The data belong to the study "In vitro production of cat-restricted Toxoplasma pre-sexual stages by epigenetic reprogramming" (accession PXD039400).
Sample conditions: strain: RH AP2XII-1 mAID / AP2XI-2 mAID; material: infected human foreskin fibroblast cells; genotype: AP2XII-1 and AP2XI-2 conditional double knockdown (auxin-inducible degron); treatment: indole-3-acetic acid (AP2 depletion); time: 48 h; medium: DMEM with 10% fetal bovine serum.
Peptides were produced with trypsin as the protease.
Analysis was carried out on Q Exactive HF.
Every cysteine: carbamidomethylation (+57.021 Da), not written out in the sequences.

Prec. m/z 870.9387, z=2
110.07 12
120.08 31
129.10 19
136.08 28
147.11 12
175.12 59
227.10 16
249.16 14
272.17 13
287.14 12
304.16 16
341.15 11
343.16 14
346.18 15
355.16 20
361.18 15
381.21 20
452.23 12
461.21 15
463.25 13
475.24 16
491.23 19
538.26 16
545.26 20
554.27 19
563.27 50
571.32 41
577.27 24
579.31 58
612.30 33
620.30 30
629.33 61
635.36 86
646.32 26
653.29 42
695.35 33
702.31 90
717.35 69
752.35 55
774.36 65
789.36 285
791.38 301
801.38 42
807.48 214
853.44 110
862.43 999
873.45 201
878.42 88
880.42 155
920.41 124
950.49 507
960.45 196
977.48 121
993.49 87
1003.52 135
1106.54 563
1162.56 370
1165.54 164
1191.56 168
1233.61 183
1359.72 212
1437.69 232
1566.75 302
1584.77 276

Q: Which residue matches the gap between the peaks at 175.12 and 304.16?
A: They sit 129.04 apart, and that matches glutamate (E) (residue mass 129.04).

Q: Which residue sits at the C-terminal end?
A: Arginine, i.e. R.

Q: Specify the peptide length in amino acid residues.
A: The peptide is 15 residues long.

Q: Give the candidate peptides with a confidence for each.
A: RFGFAPDSVELFAER
Probability correct: 99%
Not ruled out: nothing close

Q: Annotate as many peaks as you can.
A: 120.08: immonium F, 175.12: y1, 287.14: y2-NH3, 304.16: y2, 491.23: b4-NH3, 545.26: b10-NH3(2+), 579.31: b5, 635.36: y5, 774.36: b7-NH3, 791.38: b7, 862.43: prec-NH3(2+), 878.42: b8, 950.49: y8, 960.45: b9-NH3, 977.48: b9, 1106.54: b10, 1162.56: y10, 1233.61: y11, 1437.69: b13, 1566.75: b14, 1584.77: y14